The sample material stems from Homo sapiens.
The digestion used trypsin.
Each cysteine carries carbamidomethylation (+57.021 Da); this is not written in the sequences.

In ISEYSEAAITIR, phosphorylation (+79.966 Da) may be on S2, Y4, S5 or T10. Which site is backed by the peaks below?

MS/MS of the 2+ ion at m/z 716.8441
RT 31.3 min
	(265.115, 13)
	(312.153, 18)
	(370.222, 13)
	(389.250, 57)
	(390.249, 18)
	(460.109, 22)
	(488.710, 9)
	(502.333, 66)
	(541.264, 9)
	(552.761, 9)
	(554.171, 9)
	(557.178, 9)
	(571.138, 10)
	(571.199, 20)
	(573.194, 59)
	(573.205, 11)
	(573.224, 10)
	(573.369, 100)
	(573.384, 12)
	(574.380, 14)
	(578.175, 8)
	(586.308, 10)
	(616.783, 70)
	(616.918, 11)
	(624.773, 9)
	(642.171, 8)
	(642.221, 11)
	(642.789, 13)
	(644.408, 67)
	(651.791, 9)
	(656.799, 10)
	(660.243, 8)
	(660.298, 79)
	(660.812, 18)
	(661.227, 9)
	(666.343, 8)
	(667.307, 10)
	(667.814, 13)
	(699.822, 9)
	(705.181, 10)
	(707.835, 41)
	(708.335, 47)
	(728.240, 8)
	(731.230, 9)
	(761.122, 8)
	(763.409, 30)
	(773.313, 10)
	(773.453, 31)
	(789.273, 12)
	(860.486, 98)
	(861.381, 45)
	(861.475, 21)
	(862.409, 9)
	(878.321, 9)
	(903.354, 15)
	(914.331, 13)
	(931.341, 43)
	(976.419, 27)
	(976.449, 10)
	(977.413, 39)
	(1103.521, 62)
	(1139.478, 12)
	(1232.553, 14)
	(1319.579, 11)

ISEY[Phospho]SEAAITIR, with Y4 as the site. With the modification on Y4 there is a fit to b4 at 573.194 and y8 at 860.486; with it on S5 there is not. There is a fit between y10^2 at 616.783, y9 at 1103.521 and y10 at 1232.553 and Y4, and none between y10^2 at 616.783, y9 at 1103.521 and y10 at 1232.553 and S2. Compatible with y5 at 573.369, y6 at 644.408 and y8 at 860.486: Y4. Not compatible: T10.

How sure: 0.99
Identified fragments: b3-18 = 312.153, y3 = 389.250, int SEY[Phospho] = 460.109, y4 = 502.333, b4 = 573.194, y5 = 573.369, y10^2 = 616.783, b5-18 = 642.221, y6 = 644.408, y11-17^2 = 651.791, y11^2 = 660.298, p-18^2 = 707.835, p-17^2 = 708.335, y7 = 773.453, b6 = 789.273, y8 = 860.486, a8 = 903.354, b8 = 931.341, y9 = 1103.521, y10 = 1232.553, y11 = 1319.579